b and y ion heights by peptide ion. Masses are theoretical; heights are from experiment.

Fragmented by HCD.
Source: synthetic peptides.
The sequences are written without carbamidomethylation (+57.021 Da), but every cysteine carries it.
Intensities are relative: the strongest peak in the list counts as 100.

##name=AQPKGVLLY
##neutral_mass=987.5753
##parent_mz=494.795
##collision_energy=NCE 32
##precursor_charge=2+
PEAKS
182.081 | 100 <y(1)>
200.103 | 53 <b(2)>
295.165 | 21 <y(2)>
395.247 | 4 <y(7)^2>
482.272 | 2 <b(5)>
581.341 | 22 <b(6)>
692.434 | 4 <y(6)>
694.425 | 45 <b(7)>
789.487 | 77 <y(7)>
807.509 | 13 <b(8)>

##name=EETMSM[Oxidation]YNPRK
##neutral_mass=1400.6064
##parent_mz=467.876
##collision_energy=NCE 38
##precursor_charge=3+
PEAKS
147.113 | 20 <y(1)>
200.637 | 4 <y(3)^2>
259.092 | 3 <b(2)>
303.214 | 4 <y(2)>
339.190 | 7 <y(5)^2>
400.267 | 72 <y(3)>
412.708 | 15 <y(6)^2>
456.224 | 33 <y(7)^2>
514.310 | 50 <y(4)>
521.744 | 4 <y(8)^2>
677.373 | 100 <y(5)>
824.408 | 10 <y(6)>
911.440 | 27 <y(7)>

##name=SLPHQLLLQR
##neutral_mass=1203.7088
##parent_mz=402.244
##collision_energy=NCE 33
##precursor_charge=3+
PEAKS
175.119 | 29 <y(1)>
201.123 | 22 <b(2)>
208.634 | 1 <y(3)^2>
265.176 | 1 <y(4)^2>
303.178 | 14 <y(2)>
385.748 | 1 <y(6)^2>
416.262 | 35 <y(3)>
435.235 | 1 <b(4)>
454.277 | 69 <y(7)^2>
502.804 | 20 <y(8)^2>
529.346 | 29 <y(4)>
563.294 | 2 <b(5)>
642.430 | 54 <y(5)>
676.378 | 2 <b(6)>
770.488 | 100 <y(6)>
789.462 | 1 <b(7)>
907.547 | 11 <y(7)>

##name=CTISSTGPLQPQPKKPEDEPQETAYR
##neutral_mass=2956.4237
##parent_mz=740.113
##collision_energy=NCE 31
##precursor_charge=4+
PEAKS
175.119 | 20 <y(1)>
262.086 | 44 <b(2)>
375.170 | 13 <b(3)>
432.714 | 22 <y(7)^2>
462.202 | 6 <b(4)>
510.267 | 11 <y(4)>
638.318 | 13 <y(16)^3>
639.310 | 17 <y(5)>
655.663 | 8 <b(18)^3>
667.797 | 15 <y(11)^2>
731.844 | 17 <y(12)^2>
751.050 | 23 <y(19)^3>
770.057 | 19 <y(20)^3>
795.892 | 6 <y(13)^2>
803.740 | 18 <y(21)^3>
832.750 | 18 <y(22)^3>
844.418 | 50 <y(14)^2>
861.761 | 32 <y(23)^3>
864.421 | 31 <y(7)>
899.456 | 38 <y(24)^3>
956.974 | 100 <y(16)^2>
982.991 | 8 <b(18)^2>
993.464 | 14 <y(8)>
1126.071 | 12 <y(19)^2>
1154.582 | 13 <y(20)^2>
1334.586 | 36 <y(11)>
1687.829 | 6 <y(14)>

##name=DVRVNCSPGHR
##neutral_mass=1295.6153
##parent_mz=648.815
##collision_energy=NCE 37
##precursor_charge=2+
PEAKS
175.119 | 40 <y(1)>
215.103 | 8 <b(2)>
312.178 | 4 <y(2)>
371.204 | 5 <b(3)>
466.252 | 5 <y(4)>
584.315 | 7 <b(5)>
591.301 | 100 <y(10)^2>
713.315 | 7 <y(6)>
827.358 | 14 <y(7)>
926.426 | 13 <y(8)>
985.452 | 9 <b(9)>
1122.511 | 7 <b(10)>

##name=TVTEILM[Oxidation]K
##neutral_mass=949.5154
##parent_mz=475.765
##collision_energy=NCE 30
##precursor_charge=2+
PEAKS
147.113 | 14 <y(1)>
201.123 | 54 <b(2)>
294.148 | 14 <y(2)>
302.171 | 4 <b(3)>
375.707 | 8 <y(6)^2>
407.232 | 15 <y(3)>
520.316 | 15 <y(4)>
649.359 | 12 <y(5)>
750.407 | 100 <y(6)>
849.475 | 2 <y(7)>

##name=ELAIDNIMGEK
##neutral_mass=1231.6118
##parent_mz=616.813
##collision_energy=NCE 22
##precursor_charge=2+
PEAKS
147.113 | 10 <y(1)>
243.134 | 29 <b(2)>
276.155 | 2 <y(2)>
314.171 | 22 <b(3)>
333.177 | 18 <y(3)>
427.255 | 6 <b(4)>
460.231 | 15 <y(8)^2>
464.217 | 15 <y(4)>
495.750 | 17 <y(9)^2>
552.292 | 4 <y(10)^2>
577.301 | 6 <y(5)>
691.344 | 17 <y(6)>
769.409 | 2 <b(7)>
806.371 | 100 <y(7)>
900.450 | 3 <b(8)>
919.455 | 37 <y(8)>
957.471 | 2 <b(9)>
990.492 | 53 <y(9)>
1086.514 | 1 <b(10)>